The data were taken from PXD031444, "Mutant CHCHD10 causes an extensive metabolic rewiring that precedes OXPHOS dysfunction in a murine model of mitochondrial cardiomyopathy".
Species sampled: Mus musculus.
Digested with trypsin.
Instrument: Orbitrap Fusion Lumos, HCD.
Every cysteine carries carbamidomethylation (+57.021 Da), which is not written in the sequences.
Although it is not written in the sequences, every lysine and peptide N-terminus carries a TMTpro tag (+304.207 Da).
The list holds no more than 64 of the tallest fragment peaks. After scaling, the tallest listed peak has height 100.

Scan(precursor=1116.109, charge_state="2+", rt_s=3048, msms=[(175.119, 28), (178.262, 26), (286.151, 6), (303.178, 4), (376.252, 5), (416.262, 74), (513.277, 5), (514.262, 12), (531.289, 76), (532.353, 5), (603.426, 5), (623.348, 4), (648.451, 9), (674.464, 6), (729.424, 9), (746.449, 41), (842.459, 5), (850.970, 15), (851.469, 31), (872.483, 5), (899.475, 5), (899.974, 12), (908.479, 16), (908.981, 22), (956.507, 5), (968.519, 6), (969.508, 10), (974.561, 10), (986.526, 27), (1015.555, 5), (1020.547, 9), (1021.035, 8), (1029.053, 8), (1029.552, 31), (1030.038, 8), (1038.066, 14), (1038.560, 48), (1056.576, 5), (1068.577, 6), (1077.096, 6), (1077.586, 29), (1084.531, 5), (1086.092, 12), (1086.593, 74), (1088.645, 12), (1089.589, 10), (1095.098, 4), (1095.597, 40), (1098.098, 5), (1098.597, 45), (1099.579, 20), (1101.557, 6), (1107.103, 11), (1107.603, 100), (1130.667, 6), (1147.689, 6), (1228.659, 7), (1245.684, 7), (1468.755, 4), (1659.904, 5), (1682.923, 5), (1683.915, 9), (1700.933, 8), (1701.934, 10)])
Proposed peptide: ARVDVERDNLIDDLQR
Probability: 0.99
Chemical formula: C87[13C]7H160N28[15N]2O32 | Calculated monoisotopic mass: 2230.1990 Da | Explained intensity: 56% | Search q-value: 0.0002 | Source protein: Desmin (Des, P31001) | Location: 173-188 | Observed mass: 2230.203 Da
Matched peaks:
- y1 +R, 175.119
- y2 +Q, 303.178
- y3 +L, 416.262
- y4 +D, 531.289
- y7 +LID, 872.483
- y8 +N, 986.526
- y9 +D, 1101.557
- b1 +A, 376.252
- b2 +R, 532.353
- b4 +VD, 746.449
- b6 +VE, 974.561
- b7 +R, 1130.667
- b8 +D, 1245.684
- b8(2+), 623.348
- b12, 1700.933
- b12(2+), 850.970
- b13(2+) +D, 908.479
- b15(2+) +LQ, 1029.053
- y2-NH3, 286.151
- y4-H2O, 513.277
- y4-NH3, 514.262
- y8-H2O, 968.519
- y8-NH3, 969.508
- y9-NH3, 1084.531
- b4-NH3, 729.424
- b8-NH3, 1228.659
- b12-H2O, 1682.923
- b12-NH3, 1683.915
- b12-NH3(2+), 842.459
- b13-H2O(2+), 899.475
- b13-NH3(2+), 899.974
- b14-NH3(2+), 956.507
- b15-NH3(2+), 1020.547
- a3, 603.426
- prec-H2O(2+), 1107.103
- prec-NH3(2+), 1107.603
- b13(2+) 13C, 908.981
- b12 13C, 1701.934